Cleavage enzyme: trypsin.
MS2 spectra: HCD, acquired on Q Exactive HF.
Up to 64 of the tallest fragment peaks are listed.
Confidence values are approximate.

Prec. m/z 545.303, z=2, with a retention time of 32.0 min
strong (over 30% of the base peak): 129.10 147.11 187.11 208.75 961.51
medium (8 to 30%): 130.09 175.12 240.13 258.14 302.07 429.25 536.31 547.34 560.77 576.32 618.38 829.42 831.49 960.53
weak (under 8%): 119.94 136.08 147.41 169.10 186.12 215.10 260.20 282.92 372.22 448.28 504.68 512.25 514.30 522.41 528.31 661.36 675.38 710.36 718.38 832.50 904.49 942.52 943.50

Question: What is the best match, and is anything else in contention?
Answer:
1) KGASAVFGPQK: fairly confident, 90%

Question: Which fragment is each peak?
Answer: y1 (147.11) | y3 (372.22) | y4 (429.25) | y5 (576.32) | y6 (675.38) | y9 (904.49) | y10 (961.51) | b2 (186.12) | b6 (514.30) | b7 (661.36) | b8 (718.38) | b10 (943.50) | y1-H2O (129.10) | y1-NH3 (130.09) | y2-NH3 (258.14) | b2-NH3 (169.10) | b3-NH3 (240.13) | precursor-H2O++ (536.31)

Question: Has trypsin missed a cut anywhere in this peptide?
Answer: Yes: after K1 (1 in all).

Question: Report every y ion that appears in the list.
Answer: y1, y3, y4, y5, y6, y9 and y10.